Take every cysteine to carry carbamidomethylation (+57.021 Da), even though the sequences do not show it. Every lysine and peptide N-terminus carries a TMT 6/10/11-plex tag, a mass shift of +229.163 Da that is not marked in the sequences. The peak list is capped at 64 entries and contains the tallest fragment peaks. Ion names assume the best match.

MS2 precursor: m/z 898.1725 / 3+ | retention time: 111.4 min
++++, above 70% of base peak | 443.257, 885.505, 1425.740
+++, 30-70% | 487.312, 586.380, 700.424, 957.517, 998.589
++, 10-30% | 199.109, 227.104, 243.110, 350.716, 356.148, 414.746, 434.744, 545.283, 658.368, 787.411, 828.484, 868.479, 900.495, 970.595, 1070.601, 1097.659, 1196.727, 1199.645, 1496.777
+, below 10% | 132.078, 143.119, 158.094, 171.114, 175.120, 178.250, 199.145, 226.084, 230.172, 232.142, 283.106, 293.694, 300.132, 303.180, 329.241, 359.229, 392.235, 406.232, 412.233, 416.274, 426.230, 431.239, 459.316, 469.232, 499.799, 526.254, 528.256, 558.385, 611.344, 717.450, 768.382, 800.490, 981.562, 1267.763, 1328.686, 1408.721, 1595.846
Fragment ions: 175.120 y_1, 232.142 y_2, 303.180 y_3, 431.239 y_4, 545.283 y_5, 658.368 y_6, 787.411 y_7, 900.495 y_8, 957.517 y_9, 1070.601 y_10, 1199.645 y_11, 1328.686 y_12, 1425.740 y_13, 1496.777 y_14, 1595.846 y_15, 329.241 b_1, 416.274 b_2, 487.312 b_3, 586.380 b_4, 700.424 b_5, 828.484 b_6, 885.505 b_7, 998.589 b_8, 1097.659 b_9, 1196.727 b_10, 1267.763 b_11, 158.094 y_1-NH3, 528.256 y_5-NH3, 1408.721 y_13-NH3, 868.479 b_7-NH3, 981.562 b_8-NH3, 459.316 a_3, 558.385 a_4, 800.490 a_6, 970.595 a_8, 143.119 internal AV-CO, 171.114 internal AV, 199.109 internal PE-CO, 199.145 internal VV, 227.104 internal PE, 243.110 internal NQ, 300.132 internal NQG, 356.148 internal PEE, 469.232 internal PEEL, 526.254 internal PEELG, 230.172 whole tag
Potential peptides: {"VSAVNQGLVVAPEELGLEINQAGR": "confident"}
Precursor mass error: +7.4 ppm | Intensity explained: 80% | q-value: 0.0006 | Protein match: Ferredoxin (Dhaf_3879, B8FSA7) | Protein positions: 307-330 | Neutral mass: 2691.496 Da

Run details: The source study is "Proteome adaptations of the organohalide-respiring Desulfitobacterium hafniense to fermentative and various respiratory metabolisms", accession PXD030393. The sample originates from Desulfitobacterium hafniense DCB-2. The sample: strain: DCB-2; material: cells; extract: OFF-Gel peptide fraction; fraction: 01. Peptides were produced with trypsin as the protease. Instrument: Orbitrap Fusion Lumos; fragmentation: HCD.